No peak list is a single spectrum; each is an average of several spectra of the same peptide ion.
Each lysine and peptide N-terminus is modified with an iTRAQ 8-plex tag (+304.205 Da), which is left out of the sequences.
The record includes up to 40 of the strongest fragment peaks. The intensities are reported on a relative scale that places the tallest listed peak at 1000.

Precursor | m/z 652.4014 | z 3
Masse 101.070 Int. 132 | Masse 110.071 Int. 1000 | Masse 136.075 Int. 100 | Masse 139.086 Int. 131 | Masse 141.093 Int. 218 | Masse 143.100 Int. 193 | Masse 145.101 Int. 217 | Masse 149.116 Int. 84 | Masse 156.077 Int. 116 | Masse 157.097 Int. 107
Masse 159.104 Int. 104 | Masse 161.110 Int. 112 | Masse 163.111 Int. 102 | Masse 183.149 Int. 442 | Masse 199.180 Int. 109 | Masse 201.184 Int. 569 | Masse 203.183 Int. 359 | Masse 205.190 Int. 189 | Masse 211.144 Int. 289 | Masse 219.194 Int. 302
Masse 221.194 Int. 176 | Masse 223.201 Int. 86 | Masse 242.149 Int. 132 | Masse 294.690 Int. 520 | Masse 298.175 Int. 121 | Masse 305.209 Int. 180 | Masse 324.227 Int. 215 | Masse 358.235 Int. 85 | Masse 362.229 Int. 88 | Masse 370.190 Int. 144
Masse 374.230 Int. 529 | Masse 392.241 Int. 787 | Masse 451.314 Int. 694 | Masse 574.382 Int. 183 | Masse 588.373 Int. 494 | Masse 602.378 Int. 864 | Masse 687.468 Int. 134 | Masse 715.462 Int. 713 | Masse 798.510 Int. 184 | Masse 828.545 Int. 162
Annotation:
  451.314 y1
  588.373 y2
  294.690 y2^2
  798.510 y4
  392.241 b1
  602.378 b3
  715.462 b4
  828.545 b5
  574.382 a3
  687.468 a4
  183.149 int PL-CO
  211.144 int PL
  242.149 int LQ
  324.227 int PLL
  101.070 imm Q
  110.071 imm H
  305.209 intact tag
Peptide matches:
  SPLLLQSNPIHK | 0.99
Monoisotopic mass: 1954.1825 Da; Source protein: Glutathione S-transferase U20 (GSTU20, Q8L7C9)

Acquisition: organism=Arabidopsis thaliana. Spectra were acquired by HCD fragmentation.